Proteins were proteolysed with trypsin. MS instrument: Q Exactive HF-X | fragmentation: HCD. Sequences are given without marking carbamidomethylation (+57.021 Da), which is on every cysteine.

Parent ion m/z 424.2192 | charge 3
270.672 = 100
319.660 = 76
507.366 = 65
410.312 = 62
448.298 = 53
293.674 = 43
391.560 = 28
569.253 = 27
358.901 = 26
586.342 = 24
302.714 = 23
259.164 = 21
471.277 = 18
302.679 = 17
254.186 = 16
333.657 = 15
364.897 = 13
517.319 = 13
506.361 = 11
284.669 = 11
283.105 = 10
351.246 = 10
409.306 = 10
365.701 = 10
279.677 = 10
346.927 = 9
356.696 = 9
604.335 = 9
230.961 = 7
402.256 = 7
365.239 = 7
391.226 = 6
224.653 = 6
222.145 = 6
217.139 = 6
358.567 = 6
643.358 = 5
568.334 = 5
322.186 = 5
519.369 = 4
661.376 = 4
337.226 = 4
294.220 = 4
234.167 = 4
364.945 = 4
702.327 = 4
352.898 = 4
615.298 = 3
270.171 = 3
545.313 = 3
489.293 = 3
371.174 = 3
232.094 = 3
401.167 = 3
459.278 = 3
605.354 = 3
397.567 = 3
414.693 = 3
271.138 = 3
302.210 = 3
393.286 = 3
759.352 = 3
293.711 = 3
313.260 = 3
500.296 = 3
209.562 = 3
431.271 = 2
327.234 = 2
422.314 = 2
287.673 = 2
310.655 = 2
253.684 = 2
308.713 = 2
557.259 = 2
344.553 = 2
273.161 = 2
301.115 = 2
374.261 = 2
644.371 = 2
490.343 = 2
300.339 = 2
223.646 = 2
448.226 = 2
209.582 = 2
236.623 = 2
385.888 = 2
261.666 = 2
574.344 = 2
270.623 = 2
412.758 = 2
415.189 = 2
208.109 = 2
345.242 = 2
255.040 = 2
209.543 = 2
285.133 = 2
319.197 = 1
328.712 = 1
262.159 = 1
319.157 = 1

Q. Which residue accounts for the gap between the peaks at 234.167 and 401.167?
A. The gap comes to 167.000. The residue that fits is serine (S) with phosphorylation, residue mass 166.998.

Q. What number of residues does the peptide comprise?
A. 10 residues.

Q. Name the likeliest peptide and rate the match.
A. AR(+6)S(ph)VS(ph)PPPK(+4)R(+6) [high, 99%]

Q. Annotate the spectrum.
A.
217.139 → b2-NH3
234.167 → b2
254.186 → y4 2+
285.133 → b5-H3PO4 2+
302.714 → y5 2+
313.260 → y2
327.234 → internal PPK(+4)
333.657 → b6-H3PO4 2+
337.226 → y6-H3PO4 2+
391.560 → precursor-H3PO4 3+
393.286 → y3-NH3
401.167 → b3
402.256 → b4-H3PO4
410.312 → y3
490.343 → y4-NH3
507.366 → y4
569.253 → b5-H3PO4

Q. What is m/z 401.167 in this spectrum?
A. The ion b3 gives the peak at m/z 401.167; it corresponds to the first 3 residues (ARS), charge 1+.